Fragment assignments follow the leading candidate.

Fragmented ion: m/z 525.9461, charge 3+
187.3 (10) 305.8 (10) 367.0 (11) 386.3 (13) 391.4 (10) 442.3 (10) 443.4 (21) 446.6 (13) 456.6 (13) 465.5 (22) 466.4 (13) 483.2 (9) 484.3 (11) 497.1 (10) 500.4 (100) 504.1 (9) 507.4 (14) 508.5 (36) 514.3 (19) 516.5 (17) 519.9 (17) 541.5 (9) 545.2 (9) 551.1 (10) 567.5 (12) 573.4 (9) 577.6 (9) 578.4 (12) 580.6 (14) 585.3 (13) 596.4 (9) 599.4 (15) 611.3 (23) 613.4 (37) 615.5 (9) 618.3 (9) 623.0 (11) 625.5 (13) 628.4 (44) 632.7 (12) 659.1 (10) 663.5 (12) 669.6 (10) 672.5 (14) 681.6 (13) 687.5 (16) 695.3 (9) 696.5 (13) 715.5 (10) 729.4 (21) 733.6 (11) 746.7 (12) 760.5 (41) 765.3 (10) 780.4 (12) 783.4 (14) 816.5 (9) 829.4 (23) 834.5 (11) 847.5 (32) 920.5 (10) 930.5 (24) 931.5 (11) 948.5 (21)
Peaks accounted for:
500.4: y5
628.4: y6
760.5: b6
613.4: b5
847.5: b7
930.5: b8-H2O
948.5: b8
443.4: y4
729.4: y7
681.6: y12^2
386.3: y3
567.5: b10^2
931.5: b8-H2O M+1
484.3: b4
816.5: y8
Peptide matches:
#1 TIRLEFSTQGGPNR | 99%
Monoisotopic mass: 1574.8165 Da | Mass error: -0.0 ppm | Share of listed intensity explained: 40% | Taxon: Pogona vitticeps | Neutral mass: 1574.816 Da | Residues whose order the peaks leave open: T1-I2, R3-L4, P12-R14

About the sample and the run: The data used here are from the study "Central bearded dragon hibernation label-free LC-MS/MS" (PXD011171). This one is from Pogona vitticeps. Digestion enzyme: trypsin. The spectra were recorded on Orbitrap Fusion Lumos. The fragment scans are low resolution (about ±0.5 m/z).